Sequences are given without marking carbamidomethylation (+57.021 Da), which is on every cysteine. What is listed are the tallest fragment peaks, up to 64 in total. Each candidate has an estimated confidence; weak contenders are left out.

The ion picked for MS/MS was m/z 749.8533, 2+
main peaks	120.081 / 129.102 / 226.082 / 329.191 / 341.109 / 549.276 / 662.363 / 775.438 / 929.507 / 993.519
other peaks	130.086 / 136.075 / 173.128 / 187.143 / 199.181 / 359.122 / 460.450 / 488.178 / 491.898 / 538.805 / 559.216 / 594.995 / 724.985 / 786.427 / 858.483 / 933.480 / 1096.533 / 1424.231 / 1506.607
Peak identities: y3 = 329.191 | y5 = 549.276 | y6 = 662.363 | y7 = 775.438 | y9 = 993.519 | b3 = 359.122 | y8-CH4SO = 858.483 | b2-H2O = 226.082 | b3-H2O = 341.109 | b4-H2O = 488.178 | b5-H2O = 559.216 | immonium F = 120.081 | immonium Y = 136.075
Peptide call: ENDFAM[Oxidation]ILGYPGR
P(correct): 99%
Elemental formula: C66H99N17O21S | Mass error: -0.1 ppm | Share of listed intensity explained: 73% | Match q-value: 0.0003

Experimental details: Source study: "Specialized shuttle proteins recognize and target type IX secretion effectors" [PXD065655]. organism=Flavobacterium johnsoniae. The sample: strain: CJ1827 (streptomycin-resistant derivative of ATCC 17061); material: cell lysate; medium: Casitone Yeast Extract (CYE); extract: anti-GFP co-immunoprecipitation after DSSO cross-linking. Protease used: trypsin. Data acquired on Q Exactive Plus. Fragment peaks have been charge-reduced to 1+ wherever their charge could be determined.